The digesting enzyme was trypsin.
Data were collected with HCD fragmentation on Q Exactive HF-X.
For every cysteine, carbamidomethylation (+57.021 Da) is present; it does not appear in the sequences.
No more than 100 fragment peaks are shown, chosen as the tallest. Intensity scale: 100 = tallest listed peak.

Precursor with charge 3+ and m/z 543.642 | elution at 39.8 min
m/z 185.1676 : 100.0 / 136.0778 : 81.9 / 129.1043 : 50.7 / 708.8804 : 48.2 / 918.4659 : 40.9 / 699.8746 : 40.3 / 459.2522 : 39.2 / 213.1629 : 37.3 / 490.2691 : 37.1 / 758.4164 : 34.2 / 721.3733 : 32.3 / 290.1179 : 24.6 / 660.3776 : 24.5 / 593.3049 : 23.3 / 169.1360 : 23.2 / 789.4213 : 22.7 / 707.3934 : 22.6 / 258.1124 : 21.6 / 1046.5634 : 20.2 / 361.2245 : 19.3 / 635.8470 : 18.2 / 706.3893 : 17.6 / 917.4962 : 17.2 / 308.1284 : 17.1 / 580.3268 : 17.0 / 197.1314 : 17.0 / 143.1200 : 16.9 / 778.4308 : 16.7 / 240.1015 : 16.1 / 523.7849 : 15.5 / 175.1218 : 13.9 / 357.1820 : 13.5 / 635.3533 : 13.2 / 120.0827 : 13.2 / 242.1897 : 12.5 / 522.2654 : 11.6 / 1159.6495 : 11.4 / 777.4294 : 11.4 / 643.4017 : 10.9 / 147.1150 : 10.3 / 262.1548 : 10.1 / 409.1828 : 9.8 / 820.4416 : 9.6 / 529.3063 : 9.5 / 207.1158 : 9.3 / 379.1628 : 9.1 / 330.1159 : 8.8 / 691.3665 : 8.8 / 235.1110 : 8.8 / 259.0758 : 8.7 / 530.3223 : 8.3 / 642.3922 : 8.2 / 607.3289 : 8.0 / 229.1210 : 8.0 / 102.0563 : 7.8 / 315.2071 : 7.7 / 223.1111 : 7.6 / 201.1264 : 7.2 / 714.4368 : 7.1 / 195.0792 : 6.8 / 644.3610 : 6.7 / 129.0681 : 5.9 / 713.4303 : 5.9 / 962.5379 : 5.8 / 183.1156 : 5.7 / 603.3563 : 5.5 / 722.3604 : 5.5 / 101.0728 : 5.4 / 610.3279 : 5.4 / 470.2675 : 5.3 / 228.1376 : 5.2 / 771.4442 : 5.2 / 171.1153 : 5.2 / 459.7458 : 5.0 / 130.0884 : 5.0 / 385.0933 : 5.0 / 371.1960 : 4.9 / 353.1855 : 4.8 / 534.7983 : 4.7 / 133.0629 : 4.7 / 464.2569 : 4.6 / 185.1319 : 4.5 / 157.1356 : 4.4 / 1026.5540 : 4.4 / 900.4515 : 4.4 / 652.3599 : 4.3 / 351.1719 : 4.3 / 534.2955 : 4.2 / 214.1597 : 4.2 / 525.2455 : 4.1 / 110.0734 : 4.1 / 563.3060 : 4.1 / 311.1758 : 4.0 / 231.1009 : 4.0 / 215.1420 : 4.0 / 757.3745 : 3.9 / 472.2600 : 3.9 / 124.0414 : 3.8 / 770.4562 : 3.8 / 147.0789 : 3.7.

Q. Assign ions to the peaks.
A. y1+ 175.1218, y2+ 262.1548, y3+ 361.2245, y4+ 490.2691, y5+ 603.3563, y6+ 660.3776, y7+ 789.4213, y8+ 918.4659, y9+ 1046.5634, y9++ 523.7849, y10+ 1159.6495, y10++ 580.3268, y11++ 644.3610, y12++ 708.8804, y13++ 758.4164, b2+ 213.1629, b4+ 470.2675, b9+ 1026.5540, y4-H2O+ 472.2600, y8-H2O+ 900.4515, y11-H2O++ 635.3533, y11-NH3++ 635.8470, y12-H2O++ 699.8746, a2+ 185.1676, int(EQL-H2O) 353.1855, int(VEQ) 357.1820, int(EQL) 371.1960, imm(Q) 101.0728, imm(E) 102.0563

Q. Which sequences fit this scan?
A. IVEQLKEEGIEVSR
Estimated confidence: confident, 99%
Likely co-fragmented peptide: GSYALALM[Oxidation]DK, 2+, precursor 542.78. Ions: y1+ 147.1150, b3+ 308.1284, y3+ 409.1828, y4+ 522.2654, y5+ 593.3049, y6+ 706.3893, y7+ 777.4294